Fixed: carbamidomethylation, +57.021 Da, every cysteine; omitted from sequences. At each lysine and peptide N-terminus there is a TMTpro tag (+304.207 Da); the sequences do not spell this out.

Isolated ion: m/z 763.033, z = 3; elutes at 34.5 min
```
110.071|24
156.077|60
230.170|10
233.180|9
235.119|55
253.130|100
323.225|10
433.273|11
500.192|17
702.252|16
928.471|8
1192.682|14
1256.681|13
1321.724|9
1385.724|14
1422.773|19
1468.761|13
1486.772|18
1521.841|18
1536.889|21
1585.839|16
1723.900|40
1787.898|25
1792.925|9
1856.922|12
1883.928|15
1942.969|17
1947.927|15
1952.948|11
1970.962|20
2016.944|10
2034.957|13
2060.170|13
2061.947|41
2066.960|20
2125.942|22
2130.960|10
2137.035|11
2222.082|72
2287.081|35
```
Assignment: QM[Oxidation]EKDETVSDCSPH
P(correct): 0.99
Next best: -
Elemental formula: C81[13C]14H153N21[15N]4O35S2; Calculated monoisotopic mass: 2286.0753 Da; Matched intensity: 66%; Bonds covered: 9 of 13; Protein's organism: Rattus norvegicus; Observed mass: 2286.077 Da; Cleavage: one end was not made by the enzyme
Peak labels:
Imm-H	110.071
y1	156.077
y2-H2O	235.119
y2	253.130
b1	433.273
y4	500.192
y6	702.252
b5-CH4SO	1192.682
b5	1256.681
b6-CH4SO	1321.724
b6	1385.724
b7-CH4SO	1422.773
b7-H2O	1468.761
b7	1486.772
b8-CH4SO	1521.841
b8	1585.839
b10-CH4SO	1723.900
b10	1787.898
b11-CH4SO	1883.928
b11	1947.927
b12-CH4SO	1970.962
b12-H2O	2016.944
b12	2034.957
parent	2287.081

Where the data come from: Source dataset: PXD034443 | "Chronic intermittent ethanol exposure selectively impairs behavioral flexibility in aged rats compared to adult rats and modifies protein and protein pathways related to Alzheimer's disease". The analysed material came from Rattus norvegicus. Experimental condition: material: hippocampus; time: young adult (8 weeks old at start); tmt mix: ethanol gavage and water gavage rats; fraction: 15. Digestion enzyme: trypsin. MS instrument: Q Exactive HF.